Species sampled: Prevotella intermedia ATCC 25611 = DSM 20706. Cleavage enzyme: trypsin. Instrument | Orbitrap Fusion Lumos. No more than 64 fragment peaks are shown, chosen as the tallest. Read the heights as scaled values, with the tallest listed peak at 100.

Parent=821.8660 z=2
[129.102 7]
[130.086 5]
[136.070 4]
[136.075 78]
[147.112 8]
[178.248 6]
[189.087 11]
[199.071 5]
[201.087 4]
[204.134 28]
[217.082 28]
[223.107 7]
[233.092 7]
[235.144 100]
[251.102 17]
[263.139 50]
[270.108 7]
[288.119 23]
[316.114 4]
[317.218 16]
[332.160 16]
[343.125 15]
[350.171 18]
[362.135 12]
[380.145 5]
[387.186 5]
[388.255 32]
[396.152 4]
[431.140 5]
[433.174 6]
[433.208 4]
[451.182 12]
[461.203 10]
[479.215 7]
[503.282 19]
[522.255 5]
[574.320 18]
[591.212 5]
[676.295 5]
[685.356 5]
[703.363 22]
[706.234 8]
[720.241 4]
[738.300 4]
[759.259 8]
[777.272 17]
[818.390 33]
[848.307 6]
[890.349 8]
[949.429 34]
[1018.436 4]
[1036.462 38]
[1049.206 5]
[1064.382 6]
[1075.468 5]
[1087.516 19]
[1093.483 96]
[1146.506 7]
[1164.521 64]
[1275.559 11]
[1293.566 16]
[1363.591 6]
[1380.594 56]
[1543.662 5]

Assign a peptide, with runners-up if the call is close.
VYSEAGSMDEADALGK
Confidence: 0.99

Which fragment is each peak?
235.144 is a2 | 1093.483 is y11 | 136.075 is immonium Y | 1164.521 is y12 | 1380.594 is y14 | 263.139 is b2 | 1036.462 is y10 | 949.429 is y9 | 818.390 is y8 | 388.255 is y4 | 204.134 is y2 | 217.082 is internal SE | 288.119 is internal SEA | 703.363 is y7 | 503.282 is y5 | 574.320 is y6 | 350.171 is b3 | 251.102 is internal YS | 317.218 is y3 | 332.160 is b3-H2O | 1293.566 is y13 | 362.135 is internal YSE-H2O | 451.182 is internal YSEA | 189.087 is internal SE-CO | 1275.559 is y13-H2O | 461.203 is b4-H2O | 147.112 is y1 | 1146.506 is y12-H2O | 233.092 is internal YS-H2O | 223.107 is internal YS-CO | 270.108 is internal SEA-H2O | 129.102 is y1-H2O | 479.215 is b4 | 380.145 is internal YSE | 676.295 is b7-H2O | 130.086 is y1-NH3 | 685.356 is y7-H2O | 199.071 is internal SE-H2O | 1543.662 is y15 | 431.140 is internal DEAD | 1075.468 is y11-H2O | 316.114 is internal DEA | 201.087 is internal EA

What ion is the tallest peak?
The peak at m/z 235.144 is assigned to a2, which represents the first 2 residues (VY), charge 1+, minus CO.

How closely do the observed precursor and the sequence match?
The error is -1.1 ppm relative to the theoretical m/z of 821.8669.